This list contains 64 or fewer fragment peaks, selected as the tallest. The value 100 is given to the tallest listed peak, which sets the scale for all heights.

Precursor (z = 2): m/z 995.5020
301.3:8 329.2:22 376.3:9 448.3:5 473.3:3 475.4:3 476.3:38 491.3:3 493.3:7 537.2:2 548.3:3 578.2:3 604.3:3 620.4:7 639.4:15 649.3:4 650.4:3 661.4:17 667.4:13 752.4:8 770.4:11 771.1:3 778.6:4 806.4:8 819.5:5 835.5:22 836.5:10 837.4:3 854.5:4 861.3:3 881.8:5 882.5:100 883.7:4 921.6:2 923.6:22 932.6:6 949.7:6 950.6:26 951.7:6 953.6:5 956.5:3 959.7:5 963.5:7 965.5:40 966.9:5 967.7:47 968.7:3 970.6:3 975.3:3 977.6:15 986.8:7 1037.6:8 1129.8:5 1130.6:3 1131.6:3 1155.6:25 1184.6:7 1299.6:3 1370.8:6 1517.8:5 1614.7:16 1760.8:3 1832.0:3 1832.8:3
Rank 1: (tmt)-NEFWFSDGSLSDK(tmt)
Est. probability: 99%
Could also be: none close
Chemical formula: C85[13C]8H134N18[15N]2O28 | Share of listed intensity explained: 26% | Bonds covered: 11 of 12 | Protein match: Signal-induced proliferation-associated 1-like protein 2 (SIPA1L2, Q9P2F8) | Position in protein: 1544-1556 | Observed mass: 1988.989 Da
Interpreted peaks:
y7	950.6
b7	1155.6
y6	835.5
b12	1614.7
y6 13C	836.5
y1	376.3
y8	1037.6
b4	806.4
b3	620.4
y10	1370.8
y7-H2O	932.6
y7 13C	951.7
b5	953.6
y11	1517.8
y5	778.6
y2	491.3
b9	1299.6
y3	578.2

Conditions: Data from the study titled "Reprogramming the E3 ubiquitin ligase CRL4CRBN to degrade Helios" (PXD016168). The biological source of the sample is Homo sapiens. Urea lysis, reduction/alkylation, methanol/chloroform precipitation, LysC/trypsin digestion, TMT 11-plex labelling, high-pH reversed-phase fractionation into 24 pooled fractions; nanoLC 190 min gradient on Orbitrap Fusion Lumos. Sample conditions: run type: fraction series; strain: Jurkat; material: cells; health: T-cell acute lymphoblastic leukemia cell line; time: 4 hours; tmt channels: vehicle (DMSO) x3, ALV1 1 µM, ALV2 1 µM; fraction: 8. The protease used was trypsin. MS instrument: Orbitrap Fusion Lumos | fragmentation: CID. Low-resolution MS/MS; allow 0.5 m/z on fragment masses.